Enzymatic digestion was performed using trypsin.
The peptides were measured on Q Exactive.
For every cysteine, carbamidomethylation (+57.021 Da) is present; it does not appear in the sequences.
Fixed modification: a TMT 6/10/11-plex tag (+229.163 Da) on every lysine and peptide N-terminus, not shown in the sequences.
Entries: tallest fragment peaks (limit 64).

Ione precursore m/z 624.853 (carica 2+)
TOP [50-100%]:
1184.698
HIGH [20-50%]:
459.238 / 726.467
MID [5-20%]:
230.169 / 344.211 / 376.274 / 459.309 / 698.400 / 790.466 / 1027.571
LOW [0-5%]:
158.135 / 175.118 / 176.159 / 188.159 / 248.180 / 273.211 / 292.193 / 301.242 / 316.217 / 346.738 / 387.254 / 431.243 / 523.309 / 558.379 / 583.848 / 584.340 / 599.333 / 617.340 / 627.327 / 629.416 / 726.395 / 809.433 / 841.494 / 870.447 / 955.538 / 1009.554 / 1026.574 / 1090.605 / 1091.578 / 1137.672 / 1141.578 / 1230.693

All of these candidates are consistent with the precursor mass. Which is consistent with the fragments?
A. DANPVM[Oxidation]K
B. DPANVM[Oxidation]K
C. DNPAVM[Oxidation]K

Pick C, DNPAVM[Oxidation]K. b and y ion matches: 4 for A, 4 for B and 6 for C.

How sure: 0.95
Labelled peaks:
376.274 y1
523.309 y2
790.466 y5
459.238 b2
627.327 b4
726.395 b5
459.309 y2-CH4SO
558.379 y3-CH4SO
629.416 y4-CH4SO
726.467 y5-CH4SO
809.433 b6-CH4SO
431.243 a2
599.333 a4
698.400 a5
230.169 tag ion